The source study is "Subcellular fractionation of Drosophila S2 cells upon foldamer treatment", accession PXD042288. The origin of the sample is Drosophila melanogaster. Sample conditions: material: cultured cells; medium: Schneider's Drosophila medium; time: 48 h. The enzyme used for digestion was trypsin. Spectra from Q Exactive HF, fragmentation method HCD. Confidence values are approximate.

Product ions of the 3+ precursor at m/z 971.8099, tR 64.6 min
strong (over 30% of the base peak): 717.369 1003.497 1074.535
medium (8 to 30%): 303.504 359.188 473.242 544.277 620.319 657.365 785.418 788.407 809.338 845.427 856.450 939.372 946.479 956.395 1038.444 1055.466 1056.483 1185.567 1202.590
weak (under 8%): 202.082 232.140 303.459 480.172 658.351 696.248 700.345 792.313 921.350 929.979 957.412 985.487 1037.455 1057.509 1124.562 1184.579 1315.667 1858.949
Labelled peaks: 202.082 [b2], 232.140 [y2], 359.188 [y6²⁺], 473.242 [internal-PLFD], 480.172 [b4], 544.277 [internal-PLFDA], 620.319 [y5], 657.365 [internal-PLFDAI], 658.351 [y13²⁺], 696.248 [b6], 700.345 [y6-NH3], 717.369 [y6], 788.407 [y7], 792.313 [b7-NH3], 809.338 [b7], 845.427 [y8], 929.979 [y18²⁺], 939.372 [b8-NH3], 946.479 [y9], 956.395 [b8], 985.487 [y10-H2O], 1003.497 [y10], 1037.455 [b9-H2O], 1038.444 [b9-NH3], 1055.466 [b9], 1057.509 [y11-NH3], 1074.535 [y11], 1184.579 [y12-H2O], 1185.567 [y12-NH3], 1202.590 [y12], 1315.667 [y13], 1858.949 [y18]
Interpretation: SNYDTDLFVPLFDAIQAGTGAPPYQGR
Conf.: near certain
Elemental formula: C132H193N33O42; Theoretical neutral mass: 2912.3981 Da; Explained intensity: 88%; Bonds covered: 16 of 26; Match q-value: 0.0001; Neutral mass: 2912.408 Da; Order taken from the database: S1-N2, Y3-D4, T5-D6, P10-A14, P23-Q25, G26-R27